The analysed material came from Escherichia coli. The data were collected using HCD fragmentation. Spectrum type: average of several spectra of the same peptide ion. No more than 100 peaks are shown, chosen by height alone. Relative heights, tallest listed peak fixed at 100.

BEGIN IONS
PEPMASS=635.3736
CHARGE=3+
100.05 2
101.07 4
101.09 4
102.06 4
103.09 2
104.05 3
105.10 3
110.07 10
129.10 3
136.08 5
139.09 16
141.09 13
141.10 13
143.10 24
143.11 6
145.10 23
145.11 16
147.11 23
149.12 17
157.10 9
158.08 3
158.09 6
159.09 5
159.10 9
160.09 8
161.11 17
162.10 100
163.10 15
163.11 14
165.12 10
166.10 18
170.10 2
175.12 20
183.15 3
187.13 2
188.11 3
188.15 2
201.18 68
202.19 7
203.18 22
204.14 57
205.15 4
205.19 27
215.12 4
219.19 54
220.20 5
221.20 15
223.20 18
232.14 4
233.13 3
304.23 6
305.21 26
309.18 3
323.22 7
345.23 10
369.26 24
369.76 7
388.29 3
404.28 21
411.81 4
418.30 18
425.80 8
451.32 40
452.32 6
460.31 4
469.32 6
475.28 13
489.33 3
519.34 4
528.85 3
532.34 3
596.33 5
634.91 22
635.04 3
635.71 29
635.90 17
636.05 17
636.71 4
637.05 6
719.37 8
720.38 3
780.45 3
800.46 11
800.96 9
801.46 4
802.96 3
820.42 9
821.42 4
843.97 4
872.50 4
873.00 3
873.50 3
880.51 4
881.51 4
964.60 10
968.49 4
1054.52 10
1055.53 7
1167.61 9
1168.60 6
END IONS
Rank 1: (+304.21)-K(+304.21)LSFTGSTEIGR
Match confidence: 90%
Chemical formula: C70[13C]14H142N22[15N]2O25 | Calculated monoisotopic mass: 1903.0988 Da | Intensity explained: 15% | Bond coverage: 8 of 11 | Order not shown by the fragments: G6-E9
Fragment annotation: 175.12 y1, 232.14 y2, 345.23 y3, 719.37 y7, 820.42 y8, 1054.52 y10, 1167.61 y11, 369.26 b1++, 425.80 b2++, 469.32 b3++, 780.45 b9++, 158.09 y1-NH3, 102.06 Imm-E, 305.21 tag ion, 369.76 b1++ M+1, 720.38 y7 M+1, 821.42 y8 M+1, 1055.53 y10 M+1, 1168.60 y11 M+1